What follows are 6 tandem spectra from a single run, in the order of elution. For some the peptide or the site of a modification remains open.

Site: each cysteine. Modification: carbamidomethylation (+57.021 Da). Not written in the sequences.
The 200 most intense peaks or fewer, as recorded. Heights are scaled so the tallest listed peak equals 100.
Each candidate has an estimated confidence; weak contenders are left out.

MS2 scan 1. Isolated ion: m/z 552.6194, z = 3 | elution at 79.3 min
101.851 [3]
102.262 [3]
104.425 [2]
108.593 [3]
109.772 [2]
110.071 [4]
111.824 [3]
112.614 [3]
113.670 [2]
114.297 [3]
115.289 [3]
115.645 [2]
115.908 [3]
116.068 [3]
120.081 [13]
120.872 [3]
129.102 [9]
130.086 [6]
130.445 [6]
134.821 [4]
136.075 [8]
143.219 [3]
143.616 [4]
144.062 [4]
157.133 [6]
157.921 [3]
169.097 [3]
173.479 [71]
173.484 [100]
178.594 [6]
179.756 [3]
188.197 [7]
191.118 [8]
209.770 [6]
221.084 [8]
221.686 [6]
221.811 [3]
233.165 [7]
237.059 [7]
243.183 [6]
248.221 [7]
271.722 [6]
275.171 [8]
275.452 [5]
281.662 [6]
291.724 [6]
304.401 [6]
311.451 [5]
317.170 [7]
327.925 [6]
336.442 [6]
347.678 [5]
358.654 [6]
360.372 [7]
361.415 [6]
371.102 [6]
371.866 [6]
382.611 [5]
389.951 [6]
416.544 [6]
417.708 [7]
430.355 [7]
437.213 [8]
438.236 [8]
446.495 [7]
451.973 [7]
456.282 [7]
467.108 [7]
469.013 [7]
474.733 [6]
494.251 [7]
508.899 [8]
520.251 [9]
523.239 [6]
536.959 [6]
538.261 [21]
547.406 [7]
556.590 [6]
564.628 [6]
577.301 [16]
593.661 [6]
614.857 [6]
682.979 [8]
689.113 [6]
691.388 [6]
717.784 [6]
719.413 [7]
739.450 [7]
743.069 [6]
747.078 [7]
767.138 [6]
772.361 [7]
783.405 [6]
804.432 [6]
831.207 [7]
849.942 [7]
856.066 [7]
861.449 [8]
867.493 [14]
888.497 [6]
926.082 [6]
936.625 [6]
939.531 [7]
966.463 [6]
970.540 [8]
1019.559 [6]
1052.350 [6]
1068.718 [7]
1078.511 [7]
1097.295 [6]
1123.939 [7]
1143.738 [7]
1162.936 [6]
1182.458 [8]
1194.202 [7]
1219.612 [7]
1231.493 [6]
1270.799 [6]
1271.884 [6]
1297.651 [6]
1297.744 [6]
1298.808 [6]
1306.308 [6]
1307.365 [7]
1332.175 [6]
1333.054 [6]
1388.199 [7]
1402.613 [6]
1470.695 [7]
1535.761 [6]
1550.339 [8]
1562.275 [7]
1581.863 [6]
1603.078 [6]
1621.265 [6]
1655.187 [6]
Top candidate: HIDATLGSGNIMEAVK (highly likely, 90%)
Peak assignments: 110.071 = imm(H), 129.102 = y1-H2O+, 130.086 = y1-NH3+, 317.170 = b6-H2O++, 417.708 = b9-H2O++, 437.213 = b4+, 474.733 = b10-H2O++, 494.251 = y10-H2O++, 520.251 = b5-H2O+, 538.261 = b5+, 577.301 = y5+, 804.432 = y7+, 861.449 = y8+, 966.463 = b10+

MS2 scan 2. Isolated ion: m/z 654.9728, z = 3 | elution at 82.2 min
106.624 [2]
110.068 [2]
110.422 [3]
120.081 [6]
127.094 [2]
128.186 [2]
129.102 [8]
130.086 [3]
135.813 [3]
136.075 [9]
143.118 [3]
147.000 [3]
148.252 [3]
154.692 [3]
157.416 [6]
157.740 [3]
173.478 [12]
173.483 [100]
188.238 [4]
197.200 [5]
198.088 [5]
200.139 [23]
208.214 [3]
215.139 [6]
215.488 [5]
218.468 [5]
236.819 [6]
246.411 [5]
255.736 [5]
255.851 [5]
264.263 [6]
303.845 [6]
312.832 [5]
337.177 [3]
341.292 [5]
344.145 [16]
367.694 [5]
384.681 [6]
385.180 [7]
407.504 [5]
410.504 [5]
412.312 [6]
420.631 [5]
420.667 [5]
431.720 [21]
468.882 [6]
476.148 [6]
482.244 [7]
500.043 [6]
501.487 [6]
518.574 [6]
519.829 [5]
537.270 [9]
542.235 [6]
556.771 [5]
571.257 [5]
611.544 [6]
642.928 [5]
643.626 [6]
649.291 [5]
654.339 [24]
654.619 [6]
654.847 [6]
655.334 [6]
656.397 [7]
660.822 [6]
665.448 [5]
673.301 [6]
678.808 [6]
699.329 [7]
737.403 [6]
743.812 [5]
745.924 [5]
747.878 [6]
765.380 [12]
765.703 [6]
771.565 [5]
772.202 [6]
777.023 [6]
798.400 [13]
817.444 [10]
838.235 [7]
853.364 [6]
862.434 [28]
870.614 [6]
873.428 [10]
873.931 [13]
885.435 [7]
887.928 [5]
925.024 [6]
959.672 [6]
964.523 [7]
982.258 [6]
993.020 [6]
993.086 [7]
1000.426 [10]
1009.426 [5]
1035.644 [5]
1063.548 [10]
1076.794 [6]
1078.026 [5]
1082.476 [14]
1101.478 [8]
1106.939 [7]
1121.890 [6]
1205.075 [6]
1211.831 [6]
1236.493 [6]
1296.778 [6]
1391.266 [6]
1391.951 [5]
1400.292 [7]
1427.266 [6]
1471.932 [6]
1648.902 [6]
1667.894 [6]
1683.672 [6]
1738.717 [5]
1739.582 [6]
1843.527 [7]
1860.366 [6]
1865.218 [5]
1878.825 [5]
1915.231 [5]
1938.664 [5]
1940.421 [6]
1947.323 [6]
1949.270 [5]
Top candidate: GCAQEHFGITPDLTTMGK (highly likely, 90%)
Peak assignments: 120.081 = imm(F), 129.102 = y1-H2O+, 130.086 = y1-NH3+, 431.720 = y8++, 482.244 = y9++, 537.270 = y5+, 542.235 = b10-H2O++, 649.291 = parent-NH3+++, 765.380 = y7+, 862.434 = y8+, 873.428 = y16++, 873.931 = y16++ M+1, 1000.426 = b9+, 1101.478 = b10+

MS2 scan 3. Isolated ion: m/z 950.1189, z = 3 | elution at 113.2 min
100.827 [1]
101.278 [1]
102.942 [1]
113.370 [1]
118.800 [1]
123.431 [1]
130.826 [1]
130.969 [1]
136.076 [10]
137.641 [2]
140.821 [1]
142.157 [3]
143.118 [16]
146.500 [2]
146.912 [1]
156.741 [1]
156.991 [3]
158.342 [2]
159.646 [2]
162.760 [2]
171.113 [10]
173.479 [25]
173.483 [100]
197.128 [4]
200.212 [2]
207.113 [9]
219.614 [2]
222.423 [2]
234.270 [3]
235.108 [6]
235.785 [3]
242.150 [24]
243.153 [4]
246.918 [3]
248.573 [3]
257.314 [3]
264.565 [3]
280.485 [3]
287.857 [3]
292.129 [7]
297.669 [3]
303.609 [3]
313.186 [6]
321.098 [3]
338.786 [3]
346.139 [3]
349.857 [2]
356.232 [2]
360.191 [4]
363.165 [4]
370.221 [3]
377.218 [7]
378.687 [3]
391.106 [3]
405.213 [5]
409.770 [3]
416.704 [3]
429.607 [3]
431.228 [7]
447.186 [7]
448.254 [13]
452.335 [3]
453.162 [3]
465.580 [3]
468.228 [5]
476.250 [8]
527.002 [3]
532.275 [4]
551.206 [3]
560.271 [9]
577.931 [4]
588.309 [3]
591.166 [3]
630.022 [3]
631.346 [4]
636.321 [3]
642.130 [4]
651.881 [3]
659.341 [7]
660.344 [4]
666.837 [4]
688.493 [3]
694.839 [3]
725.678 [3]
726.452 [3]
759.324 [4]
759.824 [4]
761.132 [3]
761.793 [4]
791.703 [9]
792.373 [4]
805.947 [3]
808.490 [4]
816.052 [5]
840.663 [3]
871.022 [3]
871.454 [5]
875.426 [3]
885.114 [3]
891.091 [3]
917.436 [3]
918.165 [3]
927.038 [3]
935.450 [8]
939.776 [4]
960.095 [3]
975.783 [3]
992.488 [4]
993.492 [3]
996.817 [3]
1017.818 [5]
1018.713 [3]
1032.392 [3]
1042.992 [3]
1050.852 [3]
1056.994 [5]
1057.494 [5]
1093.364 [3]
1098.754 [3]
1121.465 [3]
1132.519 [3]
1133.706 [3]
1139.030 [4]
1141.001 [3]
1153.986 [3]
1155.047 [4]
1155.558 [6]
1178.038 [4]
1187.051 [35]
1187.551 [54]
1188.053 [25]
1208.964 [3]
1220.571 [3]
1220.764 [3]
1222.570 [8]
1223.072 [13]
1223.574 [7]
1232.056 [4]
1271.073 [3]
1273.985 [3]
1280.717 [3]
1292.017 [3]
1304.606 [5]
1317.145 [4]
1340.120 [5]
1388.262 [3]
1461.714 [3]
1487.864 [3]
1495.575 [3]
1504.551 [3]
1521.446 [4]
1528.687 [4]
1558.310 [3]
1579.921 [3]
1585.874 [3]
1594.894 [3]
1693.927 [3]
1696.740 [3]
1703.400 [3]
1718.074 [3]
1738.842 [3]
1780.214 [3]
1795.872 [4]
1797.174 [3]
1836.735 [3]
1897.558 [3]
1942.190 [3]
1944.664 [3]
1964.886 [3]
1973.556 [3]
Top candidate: GLAYAPYADLVWFETSEPSM[Oxidation]EEAKK (highly likely, 90%)
Peak assignments: 136.076 = imm(Y), 143.118 = a2+, 171.113 = b2+, 242.150 = b3+, 243.153 = b3+ M+1, 377.218 = a4+, 405.213 = b4+, 447.186 = internal PYAD, 448.254 = a5+, 468.228 = y8++, 476.250 = b5+, 560.271 = internal PYADL, 659.341 = internal PYADLV, 660.344 = internal PYADLV M+1, 871.454 = y8-CH4SO+, 917.436 = y8-H2O+, 935.450 = y8+, 1056.994 = y18++, 1057.494 = y18++ M+1, 1155.047 = y20-CH4SO++, 1155.558 = y20-CH4SO++ M+1, 1178.038 = y20-H2O++, 1187.051 = y20++, 1187.551 = y20++ M+1, 1188.053 = y20++ M+2, 1222.570 = y21++, 1223.072 = y21++ M+1, 1223.574 = y21++ M+2, 1528.687 = y13+, 1696.740 = y14-H2O+

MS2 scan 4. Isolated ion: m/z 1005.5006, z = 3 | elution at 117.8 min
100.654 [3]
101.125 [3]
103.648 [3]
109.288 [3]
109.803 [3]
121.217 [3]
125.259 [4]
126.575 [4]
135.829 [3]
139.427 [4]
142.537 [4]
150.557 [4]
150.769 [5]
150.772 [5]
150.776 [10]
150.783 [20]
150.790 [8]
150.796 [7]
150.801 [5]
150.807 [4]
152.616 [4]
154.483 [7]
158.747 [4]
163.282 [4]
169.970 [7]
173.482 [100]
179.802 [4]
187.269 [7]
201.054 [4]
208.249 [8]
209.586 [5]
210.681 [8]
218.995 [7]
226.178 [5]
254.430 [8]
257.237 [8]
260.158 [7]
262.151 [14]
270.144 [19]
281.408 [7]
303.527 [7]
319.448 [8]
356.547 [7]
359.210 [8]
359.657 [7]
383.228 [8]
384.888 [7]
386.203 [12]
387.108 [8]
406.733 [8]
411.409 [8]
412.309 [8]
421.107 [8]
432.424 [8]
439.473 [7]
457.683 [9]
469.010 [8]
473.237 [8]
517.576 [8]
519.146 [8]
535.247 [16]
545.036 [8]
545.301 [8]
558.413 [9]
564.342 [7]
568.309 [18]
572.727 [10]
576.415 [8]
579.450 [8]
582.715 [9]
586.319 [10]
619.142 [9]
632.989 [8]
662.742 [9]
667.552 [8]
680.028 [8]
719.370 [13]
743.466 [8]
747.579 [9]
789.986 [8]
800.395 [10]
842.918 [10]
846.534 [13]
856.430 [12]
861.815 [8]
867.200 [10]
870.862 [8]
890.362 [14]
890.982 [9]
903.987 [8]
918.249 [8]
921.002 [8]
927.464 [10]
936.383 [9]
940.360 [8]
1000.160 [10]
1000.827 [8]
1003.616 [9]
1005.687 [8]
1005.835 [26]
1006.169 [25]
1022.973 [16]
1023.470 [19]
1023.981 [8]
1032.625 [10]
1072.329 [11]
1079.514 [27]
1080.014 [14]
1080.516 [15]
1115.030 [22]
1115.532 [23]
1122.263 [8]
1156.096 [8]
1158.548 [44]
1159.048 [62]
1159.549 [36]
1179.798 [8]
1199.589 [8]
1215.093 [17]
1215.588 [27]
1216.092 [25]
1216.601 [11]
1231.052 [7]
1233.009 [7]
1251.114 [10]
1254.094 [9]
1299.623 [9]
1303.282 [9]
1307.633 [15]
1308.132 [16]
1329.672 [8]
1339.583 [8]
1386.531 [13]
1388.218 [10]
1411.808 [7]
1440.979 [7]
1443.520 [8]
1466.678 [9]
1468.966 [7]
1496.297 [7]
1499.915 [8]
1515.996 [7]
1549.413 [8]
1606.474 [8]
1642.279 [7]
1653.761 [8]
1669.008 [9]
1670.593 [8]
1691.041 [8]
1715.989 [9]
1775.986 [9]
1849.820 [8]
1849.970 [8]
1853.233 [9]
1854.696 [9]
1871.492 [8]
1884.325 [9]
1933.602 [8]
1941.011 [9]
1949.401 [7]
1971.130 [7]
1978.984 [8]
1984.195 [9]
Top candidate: ISSINAISALCEATGADVSQVAHAIGTDSR (highly likely, 90%)
Peak assignments: 260.158 = a3+, 262.151 = y2+, 270.144 = b3-H2O+, 383.228 = b4-H2O+, 386.203 = internal SINA, 535.247 = y5+, 568.309 = b6-H2O+, 586.319 = b6+, 719.370 = y7+, 842.918 = y17++, 856.430 = y8+, 927.464 = y9+, 1022.973 = y20++, 1023.470 = y20++ M+1, 1023.981 = y20++ M+2, 1079.514 = y21++, 1080.014 = y21++ M+1, 1080.516 = y21++ M+2, 1115.030 = y22++, 1115.532 = y22++ M+1, 1158.548 = y23++, 1159.048 = y23++ M+1, 1159.549 = y23++ M+2, 1215.093 = y24++, 1215.588 = y24++ M+1, 1216.092 = y24++ M+2, 1216.601 = y24++ M+3, 1307.633 = y26++, 1308.132 = y26++ M+1

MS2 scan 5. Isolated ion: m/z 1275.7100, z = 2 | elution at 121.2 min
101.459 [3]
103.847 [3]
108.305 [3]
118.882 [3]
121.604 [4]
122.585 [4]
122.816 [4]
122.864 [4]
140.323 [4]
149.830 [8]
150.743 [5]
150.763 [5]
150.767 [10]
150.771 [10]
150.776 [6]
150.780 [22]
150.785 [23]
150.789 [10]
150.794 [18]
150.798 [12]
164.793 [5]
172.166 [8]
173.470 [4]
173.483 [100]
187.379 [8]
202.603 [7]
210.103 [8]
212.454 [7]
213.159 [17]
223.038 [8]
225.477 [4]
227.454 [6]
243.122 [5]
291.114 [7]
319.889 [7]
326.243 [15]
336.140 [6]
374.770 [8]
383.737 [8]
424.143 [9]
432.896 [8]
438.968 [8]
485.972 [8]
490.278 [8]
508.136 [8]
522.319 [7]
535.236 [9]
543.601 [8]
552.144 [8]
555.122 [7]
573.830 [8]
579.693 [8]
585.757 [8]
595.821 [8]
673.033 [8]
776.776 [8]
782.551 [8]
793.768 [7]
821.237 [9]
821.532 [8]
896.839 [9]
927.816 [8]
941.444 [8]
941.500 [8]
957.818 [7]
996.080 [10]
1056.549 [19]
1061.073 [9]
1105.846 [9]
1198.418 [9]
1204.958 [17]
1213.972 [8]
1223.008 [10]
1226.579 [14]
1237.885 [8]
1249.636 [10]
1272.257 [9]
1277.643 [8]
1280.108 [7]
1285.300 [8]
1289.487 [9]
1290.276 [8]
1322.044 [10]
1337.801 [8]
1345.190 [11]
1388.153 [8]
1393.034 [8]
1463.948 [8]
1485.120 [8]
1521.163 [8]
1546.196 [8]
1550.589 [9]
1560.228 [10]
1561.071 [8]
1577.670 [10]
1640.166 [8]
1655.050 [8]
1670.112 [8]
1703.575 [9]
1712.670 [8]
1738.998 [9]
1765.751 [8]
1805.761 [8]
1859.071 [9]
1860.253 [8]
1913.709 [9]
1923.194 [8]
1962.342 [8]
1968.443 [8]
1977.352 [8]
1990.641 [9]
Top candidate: VLLLPADANAPLICVATGTGIAPFR (about even, 60%)
Peak assignments: 213.159 = b2+, 326.243 = b3+, 490.278 = y4+, 1056.549 = y21++, 1249.636 = y12+

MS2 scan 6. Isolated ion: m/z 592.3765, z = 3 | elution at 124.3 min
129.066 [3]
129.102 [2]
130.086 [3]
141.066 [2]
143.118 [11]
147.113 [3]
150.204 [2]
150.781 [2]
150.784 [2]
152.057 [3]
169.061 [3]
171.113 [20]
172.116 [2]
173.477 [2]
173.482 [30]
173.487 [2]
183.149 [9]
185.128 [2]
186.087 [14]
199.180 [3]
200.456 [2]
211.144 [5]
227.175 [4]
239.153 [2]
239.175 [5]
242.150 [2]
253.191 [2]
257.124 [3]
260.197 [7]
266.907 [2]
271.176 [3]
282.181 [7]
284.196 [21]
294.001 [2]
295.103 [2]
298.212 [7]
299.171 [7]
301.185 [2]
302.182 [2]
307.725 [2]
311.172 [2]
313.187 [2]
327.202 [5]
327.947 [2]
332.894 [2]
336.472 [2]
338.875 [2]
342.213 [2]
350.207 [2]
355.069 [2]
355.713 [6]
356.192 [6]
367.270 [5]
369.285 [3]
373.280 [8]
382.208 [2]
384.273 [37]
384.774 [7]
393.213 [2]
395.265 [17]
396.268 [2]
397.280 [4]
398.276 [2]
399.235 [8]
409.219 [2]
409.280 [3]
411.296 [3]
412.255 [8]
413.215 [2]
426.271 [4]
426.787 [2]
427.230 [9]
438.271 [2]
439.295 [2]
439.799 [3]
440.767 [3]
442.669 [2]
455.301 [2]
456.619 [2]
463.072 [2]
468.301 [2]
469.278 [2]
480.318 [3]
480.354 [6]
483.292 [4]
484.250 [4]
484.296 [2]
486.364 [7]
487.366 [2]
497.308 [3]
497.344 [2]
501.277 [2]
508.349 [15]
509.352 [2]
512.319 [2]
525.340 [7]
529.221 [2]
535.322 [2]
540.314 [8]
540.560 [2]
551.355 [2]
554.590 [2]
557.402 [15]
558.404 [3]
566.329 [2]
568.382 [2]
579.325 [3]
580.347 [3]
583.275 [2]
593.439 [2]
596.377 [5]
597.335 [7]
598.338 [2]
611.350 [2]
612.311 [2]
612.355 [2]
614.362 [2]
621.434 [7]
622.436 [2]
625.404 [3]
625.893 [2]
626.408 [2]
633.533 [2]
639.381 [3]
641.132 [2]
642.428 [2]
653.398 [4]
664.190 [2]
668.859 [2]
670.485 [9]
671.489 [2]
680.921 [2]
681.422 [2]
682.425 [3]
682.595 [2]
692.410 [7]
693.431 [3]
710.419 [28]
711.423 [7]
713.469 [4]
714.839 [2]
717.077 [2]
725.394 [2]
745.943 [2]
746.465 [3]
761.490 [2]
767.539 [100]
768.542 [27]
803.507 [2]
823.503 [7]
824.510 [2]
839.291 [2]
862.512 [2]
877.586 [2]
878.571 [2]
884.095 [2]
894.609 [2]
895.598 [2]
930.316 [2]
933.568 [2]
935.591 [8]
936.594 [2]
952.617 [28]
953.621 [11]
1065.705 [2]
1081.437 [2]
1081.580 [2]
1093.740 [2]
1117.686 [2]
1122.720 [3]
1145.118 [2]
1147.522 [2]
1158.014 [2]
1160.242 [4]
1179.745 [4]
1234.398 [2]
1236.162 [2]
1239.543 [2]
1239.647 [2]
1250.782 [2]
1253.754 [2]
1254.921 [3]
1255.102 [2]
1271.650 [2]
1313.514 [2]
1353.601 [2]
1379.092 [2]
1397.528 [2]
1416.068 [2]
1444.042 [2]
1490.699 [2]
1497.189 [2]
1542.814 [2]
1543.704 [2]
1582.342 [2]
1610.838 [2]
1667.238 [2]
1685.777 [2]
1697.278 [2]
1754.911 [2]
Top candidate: VALLGAAGGIGQPLALLLK (almost certain, 99%)
Peak assignments: 129.066 = internal GA, 129.102 = y1-H2O+, 130.086 = y1-NH3+, 143.118 = a2+, 147.113 = y1+, 171.113 = b2+, 172.116 = b2+ M+1, 183.149 = internal PL-CO, 185.128 = internal AL, 186.087 = internal GQ, 199.180 = internal LL-CO, 211.144 = internal PL, 227.175 = internal LL, 242.150 = internal LGA, 257.124 = internal GAAG, 260.197 = y2+, 282.181 = internal PLA, 284.196 = b3+, 298.212 = internal ALL, 299.171 = internal IGQ, 313.187 = internal LGAA, 356.192 = internal GIGQ, 369.285 = a4+, 373.280 = y3+, 384.273 = y7++, 384.774 = y7++ M+1, 395.265 = internal PLAL, 396.268 = internal PLAL M+1, 397.280 = b4+, 411.296 = internal LALL, 468.301 = y9-NH3++, 486.364 = y4+, 487.366 = y4+ M+1, 497.344 = a6+, 508.349 = internal PLALL, 509.352 = internal PLALL M+1, 525.340 = b6+, 557.402 = y5+, 558.404 = y5+ M+1, 568.382 = a7+, 596.377 = b7+, 621.434 = internal PLALLL, 622.436 = internal PLALLL M+1, 625.404 = a8+, 625.893 = y13++, 626.408 = a8+ M+1, 653.398 = b8+, 670.485 = y6+, 671.489 = y6+ M+1, 682.425 = a9+, 692.410 = b9-H2O+, 710.419 = b9+, 711.423 = b9+ M+1, 746.465 = y16++, 767.539 = y7+, 768.542 = y7+ M+1, 823.503 = b10+, 824.510 = b10+ M+1, 862.512 = b11-H2O+, 878.571 = y8-NH3+, 895.598 = y8+, 935.591 = y9-NH3+, 936.594 = y9-NH3+ M+1, 952.617 = y9+, 953.621 = y9+ M+1, 1065.705 = y10+, 1122.720 = y11+, 1179.745 = y12+, 1250.782 = y13+

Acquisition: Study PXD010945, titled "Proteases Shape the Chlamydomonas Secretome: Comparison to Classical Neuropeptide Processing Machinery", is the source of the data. The sample was prepared from Chlamydomonas reinhardtii. Recorded for this sample: material: soluble secretome of mating gametes; extract: SDS-PAGE gel slice, tryptic digest. Protein cleavage by trypsin. Fragmentation was carried out by HCD, with Orbitrap Fusion as the instrument.